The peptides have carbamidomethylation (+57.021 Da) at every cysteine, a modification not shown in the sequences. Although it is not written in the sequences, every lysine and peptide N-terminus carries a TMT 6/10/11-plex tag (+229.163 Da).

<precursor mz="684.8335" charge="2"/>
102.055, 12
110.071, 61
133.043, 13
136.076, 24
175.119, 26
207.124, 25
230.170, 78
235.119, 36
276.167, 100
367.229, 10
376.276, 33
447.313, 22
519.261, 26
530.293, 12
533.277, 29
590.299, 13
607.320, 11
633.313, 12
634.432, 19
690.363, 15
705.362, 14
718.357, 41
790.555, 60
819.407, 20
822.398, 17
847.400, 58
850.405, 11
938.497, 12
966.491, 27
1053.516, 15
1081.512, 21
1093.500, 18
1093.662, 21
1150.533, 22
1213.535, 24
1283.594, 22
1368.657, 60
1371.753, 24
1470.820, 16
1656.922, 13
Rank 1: SSDVSWSDTR (highly likely)
Chemical formula: C54[13C]4H90N15[15N]O22; Precursor error: +0.3 ppm; Bonds covered: 4 of 9; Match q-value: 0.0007; Protein's organism: Homo sapiens; Observed mass: 1367.652 Da; Residues the ladder does not order: S1-D3, V4-S5, W6-D8
Ion assignments: 175.12 is y1; 230.17 is cleaved tag; 276.17 is y2; 519.26 is b3; 705.36 is b5; 850.41 is y7; 1093.50 is b8; 1368.66 is precursor

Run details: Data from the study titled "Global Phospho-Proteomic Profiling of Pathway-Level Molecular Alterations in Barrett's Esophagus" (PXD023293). In terms of species, the sample is from Homo sapiens. Sample conditions: material: esophageal biopsy; multiplexed: Barrett's esophagus, paired adjacent normal and non-Barrett's control biopsies. The peptides result from digestion with trypsin. Measurements were performed with Q Exactive HF-X as the instrument. Note that fragments of known charge are reported as if singly charged.